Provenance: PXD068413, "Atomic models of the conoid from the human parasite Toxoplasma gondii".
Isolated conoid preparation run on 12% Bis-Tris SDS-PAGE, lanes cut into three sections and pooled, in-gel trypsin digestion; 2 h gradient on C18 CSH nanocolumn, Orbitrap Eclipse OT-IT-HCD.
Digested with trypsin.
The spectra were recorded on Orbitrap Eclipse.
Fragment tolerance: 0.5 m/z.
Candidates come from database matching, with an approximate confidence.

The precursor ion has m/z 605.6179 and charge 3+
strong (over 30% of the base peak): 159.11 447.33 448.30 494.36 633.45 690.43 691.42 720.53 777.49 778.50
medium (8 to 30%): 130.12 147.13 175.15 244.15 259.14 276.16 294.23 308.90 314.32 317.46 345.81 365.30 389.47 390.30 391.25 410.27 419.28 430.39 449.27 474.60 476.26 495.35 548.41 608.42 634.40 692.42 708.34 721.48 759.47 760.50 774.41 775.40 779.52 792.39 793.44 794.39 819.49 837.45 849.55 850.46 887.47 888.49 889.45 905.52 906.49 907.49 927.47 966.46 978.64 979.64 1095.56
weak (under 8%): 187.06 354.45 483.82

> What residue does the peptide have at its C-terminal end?
Residue: lysine (K).

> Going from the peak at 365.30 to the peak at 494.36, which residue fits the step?
Taking the difference yields 129.06, in agreement with glutamate (E), residue mass 129.04.

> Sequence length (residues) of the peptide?
The peptide has 15 residues.

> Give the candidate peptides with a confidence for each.
M[+15.9949]KDTDTEEELIEAFK
Match confidence: 99%

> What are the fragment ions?
130.12: y1-NH3, 147.13: y1, 187.06: b3-H2O²⁺, 276.16: b2, 294.23: y2, 365.30: y3, 410.27: b7-H2O²⁺, 419.28: b7²⁺, 483.82: b8²⁺, 494.36: y4, 495.35: y4 iso1, 548.41: b9²⁺, 690.43: b6-H2O, 708.34: b6, 720.53: y6, 721.48: y6 iso1, 837.45: b7, 849.55: y7, 850.46: y7 iso1, 966.46: b8, 978.64: y8, 979.64: y8 iso1, 1095.56: b9

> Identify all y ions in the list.
y1, y2, y3, y4, y6, y7 and y8.

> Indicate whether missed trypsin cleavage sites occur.
1 missed: after K2.